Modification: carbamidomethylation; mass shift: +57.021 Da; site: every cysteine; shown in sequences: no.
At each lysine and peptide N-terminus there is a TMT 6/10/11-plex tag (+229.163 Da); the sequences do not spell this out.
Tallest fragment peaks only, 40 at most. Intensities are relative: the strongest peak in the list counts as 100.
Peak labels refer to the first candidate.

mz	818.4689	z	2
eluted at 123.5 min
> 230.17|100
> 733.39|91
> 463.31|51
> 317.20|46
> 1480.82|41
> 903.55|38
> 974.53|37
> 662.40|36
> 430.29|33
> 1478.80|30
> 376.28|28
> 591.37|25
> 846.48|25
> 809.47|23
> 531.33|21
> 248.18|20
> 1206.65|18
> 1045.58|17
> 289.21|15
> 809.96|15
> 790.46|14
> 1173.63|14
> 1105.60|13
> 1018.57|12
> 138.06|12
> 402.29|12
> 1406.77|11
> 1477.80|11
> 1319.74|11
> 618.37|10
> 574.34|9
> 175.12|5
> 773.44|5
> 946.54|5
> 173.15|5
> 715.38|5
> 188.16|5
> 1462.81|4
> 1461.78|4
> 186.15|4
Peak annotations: 230.17 is intact tag; 733.39 is b5; 463.31 is y2; 317.20 is b1; 903.55 is y6; 974.53 is b7; 662.40 is y4; 430.29 is b2; 376.28 is y1; 591.37 is y3; 846.48 is b6; 809.47 is prec-H2O++; 531.33 is b3; 1206.65 is y9; 1045.58 is b8; 289.21 is a1; 809.96 is prec-NH3++; 790.46 is y5; 1173.63 is b9; 1105.60 is y8; 1018.57 is y7; 402.29 is a2; 1319.74 is y10; 618.37 is b4; 574.34 is y3-NH3; 773.44 is y5-NH3; 946.54 is a7; 715.38 is b5-H2O
Top hit: SLTSDLQAQSK
Certainty: 0.99
Not ruled out: none in contention
PTMs: only the fixed ones; Formula: C64[13C]8H124N16[15N]2O24; Precursor mass error: -0.8 ppm; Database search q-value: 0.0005; Source protein: Vitronectin (VTN, P04004); Precursor neutral mass: 1634.923 Da

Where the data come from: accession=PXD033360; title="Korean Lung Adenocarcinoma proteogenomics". The sample was taken from Homo sapiens. Sample details: material: lung tissue; clinical group: never-smoker lung adenocarcinoma without EGFR or ALK alteration; extract: tryptic peptides, high-pH reversed-phase fraction, global proteome; fraction: 21. The sample was digested using trypsin. The spectra come from Q Exactive, and fragmentation was by HCD.